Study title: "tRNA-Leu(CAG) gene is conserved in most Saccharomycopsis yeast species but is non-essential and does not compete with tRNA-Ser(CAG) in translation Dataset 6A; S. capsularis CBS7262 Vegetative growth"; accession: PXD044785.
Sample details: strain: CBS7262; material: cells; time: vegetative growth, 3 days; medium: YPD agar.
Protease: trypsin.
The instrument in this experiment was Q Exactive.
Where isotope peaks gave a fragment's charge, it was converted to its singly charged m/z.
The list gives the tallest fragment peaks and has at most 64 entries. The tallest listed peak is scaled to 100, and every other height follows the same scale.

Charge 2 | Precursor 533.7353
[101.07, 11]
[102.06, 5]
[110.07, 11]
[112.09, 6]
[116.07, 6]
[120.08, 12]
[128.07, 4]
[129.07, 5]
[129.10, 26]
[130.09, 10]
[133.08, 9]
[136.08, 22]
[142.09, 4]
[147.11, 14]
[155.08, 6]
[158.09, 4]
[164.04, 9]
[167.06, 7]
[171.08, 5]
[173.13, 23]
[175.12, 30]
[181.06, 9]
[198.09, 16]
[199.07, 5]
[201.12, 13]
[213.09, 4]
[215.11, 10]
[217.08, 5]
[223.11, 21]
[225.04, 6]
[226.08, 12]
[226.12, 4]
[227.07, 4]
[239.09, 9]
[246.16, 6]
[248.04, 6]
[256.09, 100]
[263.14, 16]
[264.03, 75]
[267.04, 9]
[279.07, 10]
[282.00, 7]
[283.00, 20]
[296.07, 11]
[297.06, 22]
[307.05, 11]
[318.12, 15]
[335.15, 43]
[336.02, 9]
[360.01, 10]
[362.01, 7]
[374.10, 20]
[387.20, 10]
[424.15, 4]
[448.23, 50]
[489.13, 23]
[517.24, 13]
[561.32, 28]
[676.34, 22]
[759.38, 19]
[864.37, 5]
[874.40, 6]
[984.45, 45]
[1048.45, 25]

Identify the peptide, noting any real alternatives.
QDM(ox)DLIC(cam)R
ID confidence: 99%
Could also be: none

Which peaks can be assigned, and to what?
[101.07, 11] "a1"
[102.06, 5] "unassigned"
[110.07, 11] "unassigned"
[112.09, 6] "imm R-NH3"
[116.07, 6] "unassigned"
[120.08, 12] "unassigned"
[128.07, 4] "unassigned"
[129.07, 5] "unassigned"
[129.10, 26] "unassigned"
[130.09, 10] "unassigned"
[133.08, 9] "unassigned"
[136.08, 22] "unassigned"
[142.09, 4] "unassigned"
[147.11, 14] "unassigned"
[155.08, 6] "unassigned"
[158.09, 4] "y1-NH3"
[164.04, 9] "unassigned"
[167.06, 7] "unassigned"
[171.08, 5] "unassigned"
[173.13, 23] "unassigned"
[175.12, 30] "y1"
[181.06, 9] "unassigned"
[198.09, 16] "unassigned"
[199.07, 5] "unassigned"
[201.12, 13] "unassigned"
[213.09, 4] "unassigned"
[215.11, 10] "unassigned"
[217.08, 5] "unassigned"
[223.11, 21] "unassigned"
[225.04, 6] "unassigned"
[226.08, 12] "b2-H2O"
[226.12, 4] "unassigned"
[227.07, 4] "b2-NH3"
[239.09, 9] "unassigned"
[246.16, 6] "unassigned"
[248.04, 6] "unassigned"
[256.09, 100] "unassigned"
[263.14, 16] "unassigned"
[264.03, 75] "unassigned"
[267.04, 9] "unassigned"
[279.07, 10] "unassigned"
[282.00, 7] "unassigned"
[283.00, 20] "unassigned"
[296.07, 11] "unassigned"
[297.06, 22] "unassigned"
[307.05, 11] "unassigned"
[318.12, 15] "y2-NH3"
[335.15, 43] "y2"
[336.02, 9] "unassigned"
[360.01, 10] "unassigned"
[362.01, 7] "unassigned"
[374.10, 20] "b3-NH3"
[387.20, 10] "unassigned"
[424.15, 4] "unassigned"
[448.23, 50] "y3"
[489.13, 23] "b4-NH3"
[517.24, 13] "unassigned"
[561.32, 28] "y4"
[676.34, 22] "y5"
[759.38, 19] "y6-CH4SO"
[864.37, 5] "unassigned"
[874.40, 6] "y7-CH4SO"
[984.45, 45] "unassigned"
[1048.45, 25] "unassigned"

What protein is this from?
Serine/threonine-protein phosphatase (DASC09_003850, A0AAV5QF20, Saccharomycopsis crataegensis), residues 239 to 246.

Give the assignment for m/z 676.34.
That's y5 at m/z 676.34, in other words the last 5 residues (DLICR), charge 1+.

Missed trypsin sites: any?
It has none.

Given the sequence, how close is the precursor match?
By calculation the m/z is 533.7364, which means an error of -2.1 ppm.